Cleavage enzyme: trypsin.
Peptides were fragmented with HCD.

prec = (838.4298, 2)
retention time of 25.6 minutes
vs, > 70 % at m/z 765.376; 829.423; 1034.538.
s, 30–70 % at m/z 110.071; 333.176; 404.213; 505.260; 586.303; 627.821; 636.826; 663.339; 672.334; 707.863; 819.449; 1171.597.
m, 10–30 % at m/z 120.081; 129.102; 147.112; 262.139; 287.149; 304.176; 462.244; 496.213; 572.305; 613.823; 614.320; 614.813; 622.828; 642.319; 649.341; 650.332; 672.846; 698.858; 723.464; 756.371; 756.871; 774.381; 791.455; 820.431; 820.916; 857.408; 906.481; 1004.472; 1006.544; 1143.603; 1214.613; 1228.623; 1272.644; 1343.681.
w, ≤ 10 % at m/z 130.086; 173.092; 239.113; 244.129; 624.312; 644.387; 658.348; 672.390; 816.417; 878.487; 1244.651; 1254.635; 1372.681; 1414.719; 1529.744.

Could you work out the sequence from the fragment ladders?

The precursor appears at m/z 838.4298 with charge 2+; its neutral mass is 1674.845 Da.

Reading the y ions from the C-terminus, with water plus a proton (19.018) as the start:
y1 147.112: +128.094 = K
y2 262.139: +115.027 = D
y3 333.176: +71.037 = A
y4 404.213: +71.037 = A
y5 505.260: +101.047 = T
y6 642.319: +137.059 = H
y8 857.408: +215.089 = a mass that would fit N + T, or Q + S
y9 1004.472: +147.064 = F
y11 1214.613: +210.141 = a mass that would fit L/I + P
y13 1372.681: +158.068 = a mass that would fit A + S, or G + T
Taking the last y ion from MH+ leaves 303.17 = a mass that would fit F + R

b ions, from the N-terminus, starting at a proton (1.007):
b2 304.176: +303.169 = a mass that would fit F + R
b4 462.244: +158.068 = a mass that would fit A + S, or G + T
b? 819.449: +357.205 = an unread stretch
b? 906.481: +87.032 = S
b? 1034.538: +128.057 = Q
b? 1171.597: +137.059 = H
b? 1272.644: +101.047 = T
b? 1343.681: +71.037 = A
b? 1414.719: +71.038 = A
b? 1529.744: +115.025 = D
Step from the last b ion to MH+ less water: 128.10 = K

The steps fix [303.169 Da][158.068 Da][210.141 Da]FSQHTAADK, where a mass stands for residues that they leave open.

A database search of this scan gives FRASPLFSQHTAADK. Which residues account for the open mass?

Gap 303.169 -> FR (303.170)
Gap 158.068 -> AS (158.069)
Gap 210.141 -> PL (210.137)
Whole peptide: calculated 1674.848 Da, measured 1674.845.

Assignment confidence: 99%
Labelled peaks: 765.38 b14++, 829.42 precursor-H2O++, 1034.54 b9+, 636.83 b11++, 404.21 y4+, 505.26 y5+, 707.86 b13++, 663.34 b12-H2O++, 110.07 immonium H, 627.82 b11-H2O++, 1171.60 b10+, 586.30 b10++, 819.45 b7+, 333.18 y3+, 642.32 y6+, 756.87 b14-H2O++ 13C, 756.37 b14-H2O++, 1006.54 a9+, 262.14 y2+, 287.15 b2-NH3+, 462.24 b4+, 1143.60 a10+, 857.41 y8+, 906.48 b8+, 147.11 y1+, 1214.61 y11+, 129.10 y1-H2O+, 304.18 b2+, 791.46 a7+, 1272.64 b11+, 1343.68 b12+, 698.86 b13-H2O++, 120.08 immonium F, 1004.47 y9+, 1372.68 y13+, 1244.65 a11+, 624.31 y6-H2O+, 244.13 y2-H2O+, 239.11 int HT, 130.09 y1-NH3+, 1414.72 b13+, 173.09 int TA, 1254.64 b11-H2O+, 1529.74 b14+, 878.49 a8+